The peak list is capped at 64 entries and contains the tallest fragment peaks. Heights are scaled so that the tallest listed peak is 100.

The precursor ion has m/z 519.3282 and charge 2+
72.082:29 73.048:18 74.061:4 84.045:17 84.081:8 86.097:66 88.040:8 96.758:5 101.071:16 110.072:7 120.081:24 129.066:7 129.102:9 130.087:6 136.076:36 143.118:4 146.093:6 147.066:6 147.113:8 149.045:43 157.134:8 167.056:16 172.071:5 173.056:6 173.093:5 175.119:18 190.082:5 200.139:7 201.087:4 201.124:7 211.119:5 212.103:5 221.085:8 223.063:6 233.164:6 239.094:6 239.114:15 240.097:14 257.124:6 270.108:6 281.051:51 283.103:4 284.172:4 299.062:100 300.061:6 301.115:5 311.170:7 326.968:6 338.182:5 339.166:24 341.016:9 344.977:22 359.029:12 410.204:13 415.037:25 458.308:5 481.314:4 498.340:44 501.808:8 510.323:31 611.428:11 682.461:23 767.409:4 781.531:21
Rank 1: QQVAIPIIR
ID confidence: 0.99
Formula: C47H84N14O12
Calculated mass: 1036.6393 Da
Error: +2.4 ppm
Explained intensity: 38%
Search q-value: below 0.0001
Protein match: Eukaryotic translation initiation factor 3 subunit L (TRIADDRAFT_63682, B3RPY6)
Protein positions: 451-459
Measured neutral mass: 1036.642 Da
Order taken from the database: P6-I8
Annotated peaks: immonium L/I (86.10), y4 (498.34), prec-H2O++ (510.32), immonium V (72.08), b3-NH3 (339.17), y6 (682.46), y7 (781.53), y1 (175.12), immonium Q-NH3 (84.05), a1 (101.07), b2-H2O (239.11), b2-NH3 (240.10), b4-NH3 (410.20), y5 (611.43), b2 (257.12), b3-H2O (338.18), y4-NH3 (481.31)

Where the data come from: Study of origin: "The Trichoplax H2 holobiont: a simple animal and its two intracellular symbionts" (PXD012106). Sample from Trichoplax sp. H2. Recorded for this sample: material: whole animals. Protease for the digest: trypsin. The peptide ions were fragmented by HCD; the mass spectrometer was Q Exactive.